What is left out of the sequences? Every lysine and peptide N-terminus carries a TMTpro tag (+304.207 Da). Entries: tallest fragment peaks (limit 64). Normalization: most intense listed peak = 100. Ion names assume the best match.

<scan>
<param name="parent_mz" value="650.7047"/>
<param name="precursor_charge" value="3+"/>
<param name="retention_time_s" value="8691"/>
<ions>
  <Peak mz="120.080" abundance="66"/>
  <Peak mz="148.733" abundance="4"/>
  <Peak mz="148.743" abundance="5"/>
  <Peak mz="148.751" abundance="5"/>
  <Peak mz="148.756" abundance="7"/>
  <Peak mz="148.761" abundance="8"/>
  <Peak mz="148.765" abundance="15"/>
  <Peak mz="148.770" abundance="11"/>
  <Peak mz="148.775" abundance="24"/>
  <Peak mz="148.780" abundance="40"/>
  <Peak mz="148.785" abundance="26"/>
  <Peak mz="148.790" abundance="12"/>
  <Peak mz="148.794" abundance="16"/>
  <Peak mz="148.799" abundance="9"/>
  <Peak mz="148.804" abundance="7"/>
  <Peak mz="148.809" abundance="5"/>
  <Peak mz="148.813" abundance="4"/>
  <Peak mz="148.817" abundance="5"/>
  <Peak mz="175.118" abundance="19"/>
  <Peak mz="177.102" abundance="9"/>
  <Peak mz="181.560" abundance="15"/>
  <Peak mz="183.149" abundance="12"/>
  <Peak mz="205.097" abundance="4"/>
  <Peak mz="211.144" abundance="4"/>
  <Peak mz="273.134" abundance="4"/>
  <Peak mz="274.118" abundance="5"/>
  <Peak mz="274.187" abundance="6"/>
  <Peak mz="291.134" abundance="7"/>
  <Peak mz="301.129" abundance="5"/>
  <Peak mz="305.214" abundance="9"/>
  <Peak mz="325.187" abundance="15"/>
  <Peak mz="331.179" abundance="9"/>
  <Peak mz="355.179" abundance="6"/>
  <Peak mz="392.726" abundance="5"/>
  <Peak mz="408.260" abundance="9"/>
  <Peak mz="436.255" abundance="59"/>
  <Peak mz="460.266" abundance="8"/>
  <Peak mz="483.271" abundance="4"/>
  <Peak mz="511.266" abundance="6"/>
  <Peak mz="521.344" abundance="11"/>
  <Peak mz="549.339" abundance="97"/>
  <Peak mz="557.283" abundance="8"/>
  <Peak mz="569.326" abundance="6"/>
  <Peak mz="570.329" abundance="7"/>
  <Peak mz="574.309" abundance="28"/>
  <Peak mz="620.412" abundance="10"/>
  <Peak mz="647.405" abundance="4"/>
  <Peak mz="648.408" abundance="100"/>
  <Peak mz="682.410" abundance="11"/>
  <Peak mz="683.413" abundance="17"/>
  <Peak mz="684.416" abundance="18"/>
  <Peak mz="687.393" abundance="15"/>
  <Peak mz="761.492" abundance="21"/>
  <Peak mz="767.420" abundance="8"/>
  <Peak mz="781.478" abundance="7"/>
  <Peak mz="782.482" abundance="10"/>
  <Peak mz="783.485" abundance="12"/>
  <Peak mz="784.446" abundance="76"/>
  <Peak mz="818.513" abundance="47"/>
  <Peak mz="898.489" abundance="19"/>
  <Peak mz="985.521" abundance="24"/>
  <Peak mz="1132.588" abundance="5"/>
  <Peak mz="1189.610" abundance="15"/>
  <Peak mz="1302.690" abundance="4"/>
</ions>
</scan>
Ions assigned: imm. F 120.080, y1 175.118, internal GF-CO 177.102, internal PI-CO 183.149, internal GF 205.097, internal PI 211.144, internal NW-CO 273.134, y2 274.187, internal NW 301.129, cleaved tag 305.214, internal NPI 325.187, y6²⁺ 392.726, a1 408.260, b1 436.255, y3 460.266, internal PINW 511.266, a2 521.344, b2 549.339, y4-NH3 557.283, y4 574.309, a3 620.412, b3 648.408, y5 687.393, b4 761.492, y6-NH3 767.420, y6 784.446, b5 818.513, y7 898.489, y8 985.521, y9 1132.588, y10 1189.610, y11 1302.690
Putative IDs:
1. MIVLGFSNPINWVR: firm
Modifications: only the fixed ones
Theoretical neutral mass: 1949.0882 Da
Explained intensity: 68%
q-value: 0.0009
Taxon: Homo sapiens
Observed mass: 1949.092 Da
Stretches of unproven order: none

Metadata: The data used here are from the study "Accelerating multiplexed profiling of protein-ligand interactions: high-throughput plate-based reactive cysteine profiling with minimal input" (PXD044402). Derived from Homo sapiens. Sample conditions: strain: HEK293T; material: cell lysate; extract: DBIA-labelled cysteine peptides, streptavidin enrichment. Digestion enzyme: trypsin. Mass spectrometer Orbitrap Eclipse, fragmentation HCD.